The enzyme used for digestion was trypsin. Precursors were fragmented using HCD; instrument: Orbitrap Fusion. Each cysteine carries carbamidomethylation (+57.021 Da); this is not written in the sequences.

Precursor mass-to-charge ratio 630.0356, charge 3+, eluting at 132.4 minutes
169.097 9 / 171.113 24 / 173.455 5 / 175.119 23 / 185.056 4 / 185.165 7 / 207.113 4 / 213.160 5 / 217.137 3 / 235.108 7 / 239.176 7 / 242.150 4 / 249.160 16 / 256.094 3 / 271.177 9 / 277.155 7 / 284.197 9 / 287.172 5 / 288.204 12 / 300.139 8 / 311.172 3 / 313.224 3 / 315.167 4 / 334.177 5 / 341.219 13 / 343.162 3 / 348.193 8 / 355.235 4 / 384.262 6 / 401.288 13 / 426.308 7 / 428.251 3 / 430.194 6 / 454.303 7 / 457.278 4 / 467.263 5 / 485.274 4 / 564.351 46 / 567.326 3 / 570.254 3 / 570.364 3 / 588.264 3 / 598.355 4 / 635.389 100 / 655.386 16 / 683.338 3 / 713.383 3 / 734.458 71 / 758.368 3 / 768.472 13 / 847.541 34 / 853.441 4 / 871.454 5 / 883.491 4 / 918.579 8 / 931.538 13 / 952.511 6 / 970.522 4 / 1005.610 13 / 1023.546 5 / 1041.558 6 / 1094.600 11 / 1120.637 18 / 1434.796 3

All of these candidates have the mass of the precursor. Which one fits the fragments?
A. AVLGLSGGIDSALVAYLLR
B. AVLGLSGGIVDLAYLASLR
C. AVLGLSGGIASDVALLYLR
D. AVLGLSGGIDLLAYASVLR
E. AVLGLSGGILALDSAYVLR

AVLGLSGGIDSALVAYLLR, labeled A. Matching b and y ions: 19 for A, 11 for B, 14 for C, 13 for D and 11 for E.

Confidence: confident
Peak assignments: 171.11 = b2 | 175.12 = y1 | 185.17 = internal-VL-CO | 207.11 = internal-AY-CO | 213.16 = internal-VL | 235.11 = internal-AY | 249.16 = internal-YL-CO | 271.18 = y2-NH3 | 277.16 = internal-YL | 284.20 = b3 | 288.20 = y2 | 313.22 = a4 | 315.17 = internal-GLSG | 334.18 = internal-VAY | 341.22 = b4 | 343.16 = internal-GGID | 348.19 = internal-AYL | 355.24 = internal-ALVA | 384.26 = y3-NH3 | 401.29 = y3 | 426.31 = a5 | 454.30 = b5 | 564.35 = y4 | 570.36 = a7 | 598.36 = b7 | 635.39 = y5 | 734.46 = y6 | 847.54 = y7 | 883.49 = b10 | 918.58 = y8 | 952.51 = b11-H2O | 970.52 = b11 | 1005.61 = y9 | 1023.55 = b12-H2O | 1041.56 = b12 | 1120.64 = y10 | 1434.80 = y14